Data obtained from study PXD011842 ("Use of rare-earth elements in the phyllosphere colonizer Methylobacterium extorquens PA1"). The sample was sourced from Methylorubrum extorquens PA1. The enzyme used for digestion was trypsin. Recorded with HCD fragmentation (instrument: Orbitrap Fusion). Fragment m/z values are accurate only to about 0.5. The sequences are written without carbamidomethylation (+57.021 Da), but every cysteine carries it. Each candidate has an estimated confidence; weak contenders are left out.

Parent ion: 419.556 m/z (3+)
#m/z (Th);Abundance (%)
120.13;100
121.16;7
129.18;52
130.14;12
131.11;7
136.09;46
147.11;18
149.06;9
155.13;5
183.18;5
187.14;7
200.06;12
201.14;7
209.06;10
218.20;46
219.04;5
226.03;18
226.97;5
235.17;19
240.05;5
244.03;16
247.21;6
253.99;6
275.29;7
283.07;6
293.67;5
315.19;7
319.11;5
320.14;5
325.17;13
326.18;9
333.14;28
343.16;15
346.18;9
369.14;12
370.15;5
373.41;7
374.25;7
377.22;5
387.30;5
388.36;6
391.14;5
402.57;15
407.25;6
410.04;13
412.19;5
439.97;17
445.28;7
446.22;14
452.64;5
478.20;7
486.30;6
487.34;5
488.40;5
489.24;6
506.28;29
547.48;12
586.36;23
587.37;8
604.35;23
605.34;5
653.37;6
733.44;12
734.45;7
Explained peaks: y1 +K 147.11 | y2 +A 218.20 | y3 +D 333.14 | y4 +L 446.22 | y6 +GT 604.35 | b2 +DK 244.03 | b3 +V 343.16 | b4 +Y 506.28 | b5 +F 653.37 | y1-H2O 129.18 | y2-H2O 200.06 | y6-H2O 586.36 | b2-H2O 226.03 | b3-H2O 325.17 | b4-NH3 489.24 | immonium F 120.13 | immonium Y 136.09 | y6-H2O 13C 587.37 | y6 13C 605.34
Interpretation: DKVYFGTLDAK
Estimated probability: 99%
Mods: none
Bond coverage: 8 of 10
Measured neutral mass: 1255.646 Da